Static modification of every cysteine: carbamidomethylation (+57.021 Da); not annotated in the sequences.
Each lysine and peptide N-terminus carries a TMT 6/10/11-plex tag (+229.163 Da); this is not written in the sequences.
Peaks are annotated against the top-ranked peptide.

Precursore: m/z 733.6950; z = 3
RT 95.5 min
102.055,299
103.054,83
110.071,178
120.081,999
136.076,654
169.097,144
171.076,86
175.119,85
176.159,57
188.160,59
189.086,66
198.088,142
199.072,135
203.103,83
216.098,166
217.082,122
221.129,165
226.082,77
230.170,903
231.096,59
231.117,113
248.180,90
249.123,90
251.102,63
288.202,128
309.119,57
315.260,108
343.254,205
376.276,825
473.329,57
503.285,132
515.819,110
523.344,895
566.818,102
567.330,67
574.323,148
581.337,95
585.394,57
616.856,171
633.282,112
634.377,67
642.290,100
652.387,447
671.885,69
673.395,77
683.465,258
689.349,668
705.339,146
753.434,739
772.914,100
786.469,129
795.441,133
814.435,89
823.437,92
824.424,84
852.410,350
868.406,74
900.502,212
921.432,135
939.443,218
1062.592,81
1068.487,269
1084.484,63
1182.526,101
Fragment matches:
102.055: imm. E
120.081: imm. F
136.076: imm. Y
230.170: intact tag
315.260: a1+
343.254: b1+
376.276: y1+
503.285: b2+
574.323: b3+
689.349: b4+
852.410: b5+
921.432: b6-H2O+
939.443: b6+
1068.487: b7+
1182.526: b8+
Top candidate: LCADYSENTFTEYK
Est. probability: 0.99
PTMs: only the fixed ones
Monoisotopic mass: 2198.0607 Da
Precursor error: +1.1 ppm
Share of listed intensity explained: 47%
Bonds covered: 9 of 13
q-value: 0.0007
From protein: Vitamin D-binding protein (GC, Q3MHN5)
Location: 405-418
Protein's organism: Bos taurus
Measured neutral mass: 2198.063 Da

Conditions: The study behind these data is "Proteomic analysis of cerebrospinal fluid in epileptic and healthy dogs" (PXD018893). The analysed material came from Canis lupus familiaris. Conditions of this sample: material: cerebrospinal fluid. The protease here was trypsin. Acquired on Q Exactive Plus.